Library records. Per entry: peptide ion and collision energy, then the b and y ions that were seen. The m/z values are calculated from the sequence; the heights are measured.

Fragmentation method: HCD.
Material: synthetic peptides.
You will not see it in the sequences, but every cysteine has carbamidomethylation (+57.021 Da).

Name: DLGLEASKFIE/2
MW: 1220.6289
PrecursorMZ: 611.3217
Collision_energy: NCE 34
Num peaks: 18
148.060 41 y1
229.118 55 b2
261.145 11 y2
286.140 100 b3
399.224 9 b4
408.213 3 y3
528.266 6 b5
536.308 9 y4
599.304 5 b6
623.340 11 y5
686.336 5 b7
694.377 15 y6
814.430 5 b8
823.420 17 y7
936.504 3 y8
961.499 15 b9
993.525 11 y9
1074.583 3 b10

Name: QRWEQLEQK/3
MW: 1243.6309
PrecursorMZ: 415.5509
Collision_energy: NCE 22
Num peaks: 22
147.113 21 y1
236.127 3 b3²⁺
259.153 10 y4²⁺
275.171 26 y2
285.167 11 b2
300.648 15 b4²⁺
323.182 6 y5²⁺
364.677 27 b5²⁺
387.703 3 y6²⁺
404.214 84 y3
421.219 4 b6²⁺
480.743 2 y7²⁺
485.741 4 b7²⁺
517.298 100 y4
549.770 6 b8²⁺
558.793 19 y8²⁺
600.289 56 b4
645.357 25 y5
728.347 30 b5
774.399 4 y6
841.432 4 b6
970.474 4 b7

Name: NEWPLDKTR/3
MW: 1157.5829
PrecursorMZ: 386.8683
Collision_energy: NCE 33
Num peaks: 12
175.119 19 y1
202.634 2 y3²⁺
244.093 4 b2
260.148 4 y4²⁺
276.167 18 y2
316.690 8 y5²⁺
365.216 100 y6²⁺
404.262 34 y3
458.256 3 y7²⁺
519.289 63 y4
632.373 47 y5
729.425 31 y6

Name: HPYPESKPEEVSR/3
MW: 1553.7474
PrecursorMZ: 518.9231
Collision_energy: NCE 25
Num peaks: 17
235.119 33 b2
358.682 71 y6²⁺
361.219 4 y3
398.182 7 b3
420.206 4 b7²⁺
466.246 27 y8²⁺
490.262 9 y4
579.293 91 y10²⁺
619.305 7 y5
624.278 22 b5
660.825 47 y11²⁺
709.352 100 y12²⁺
711.310 16 b6
716.357 73 y6
839.405 13 b7
931.484 2 y8
1157.580 5 y10

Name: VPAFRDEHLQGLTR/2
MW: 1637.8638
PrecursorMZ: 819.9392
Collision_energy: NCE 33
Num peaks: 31
175.119 100 y1
197.128 21 b2
268.166 15 b3
276.167 15 y2
389.251 5 y3
415.234 3 b4
446.272 28 y4
476.735 24 b8²⁺
533.277 13 b9²⁺
534.775 4 y9²⁺
571.335 23 b5
574.331 25 y5
597.307 23 b10²⁺
612.826 11 y10²⁺
625.817 47 b11²⁺
682.359 21 b12²⁺
686.362 86 b6
687.415 24 y6
721.879 22 y12²⁺
732.883 10 b13²⁺
770.405 40 y13²⁺
815.405 51 b7
824.474 76 y7
952.464 24 b8
953.516 72 y8
1065.548 22 b9
1068.543 49 y9
1193.606 13 b10
1250.628 4 b11
1363.712 7 b12
1464.759 12 b13

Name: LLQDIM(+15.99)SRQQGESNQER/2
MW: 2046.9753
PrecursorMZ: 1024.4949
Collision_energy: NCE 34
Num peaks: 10
175.119 100 y1
227.175 17 b2
470.261 50 b4
616.292 50 y10²⁺
633.295 83 y5
659.808 33 y11²⁺
789.868 50 y13²⁺
819.359 33 y7
947.418 33 y8
1075.476 33 y9